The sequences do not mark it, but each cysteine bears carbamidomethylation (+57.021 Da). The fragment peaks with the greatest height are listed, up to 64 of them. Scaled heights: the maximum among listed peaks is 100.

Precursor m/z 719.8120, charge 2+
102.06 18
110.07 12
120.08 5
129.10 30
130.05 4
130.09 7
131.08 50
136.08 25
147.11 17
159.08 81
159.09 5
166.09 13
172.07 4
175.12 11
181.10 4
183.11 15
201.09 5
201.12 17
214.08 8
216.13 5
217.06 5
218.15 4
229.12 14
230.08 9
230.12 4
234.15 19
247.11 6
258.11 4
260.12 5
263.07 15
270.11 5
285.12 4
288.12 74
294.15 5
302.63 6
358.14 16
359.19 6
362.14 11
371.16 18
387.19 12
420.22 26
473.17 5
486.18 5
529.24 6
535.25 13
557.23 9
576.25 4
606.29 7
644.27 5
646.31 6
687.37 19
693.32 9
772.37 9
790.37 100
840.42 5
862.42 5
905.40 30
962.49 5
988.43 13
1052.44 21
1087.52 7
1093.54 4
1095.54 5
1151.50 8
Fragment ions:
- 147.11: y1 +K
- 234.15: y2 +S
- 420.22: y3 +W
- 535.25: y4 +D
- 606.29: y5 +A
- 693.32: y6 +S
- 790.37: y7 +P
- 905.40: y8 +D
- 1052.44: y9 +M[Oxidation]
- 1151.50: y10 +V
- 576.25: y10(2+)
- 159.08: b2 +SA
- 288.12: b3 +E
- 387.19: b4 +V
- 129.10: y1-H2O
- 130.09: y1-NH3
- 216.13: y2-H2O
- 772.37: y7-H2O
- 988.43: y9-CH4SO
- 270.11: b3-H2O
- 131.08: a2
- 260.12: a3
- 359.19: a4
- 201.09: int. AE
- 201.12: int. EV-CO
- 229.12: int. EV
- 247.11: int. VM[Oxidation]
- 263.07: int. M[Oxidation]D
- 362.14: int. VM[Oxidation]D
- 371.16: int. DPSA
- 557.23: int. PSADW
- 644.27: int. PSADWS
- 102.06: E immonium
- 159.09: W immonium
Assignment: SAEVM[Oxidation]DPSADWSK, probability 99%
Modifications: oxidation on M5 | Formula: C60H91N15O24S | Theoretical neutral mass: 1437.6082 Da | Matched intensity: 75% | Bond coverage: 11 of 12 | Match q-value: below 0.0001 | From protein: Citrate synthase (EmuJ_001028500, A0A068YK77) | Organism: Echinococcus multilocularis | Measured neutral mass: 1437.609 Da | Order not fixed by the main ion series: S1-A2

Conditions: Species sampled: Echinococcus multilocularis. Sample conditions: material: metacestode vesicle tissue; method: nanoLC C18, Q Exactive, data-dependent label-free. Proteins were proteolysed with trypsin. MS2 fragmentation method: HCD.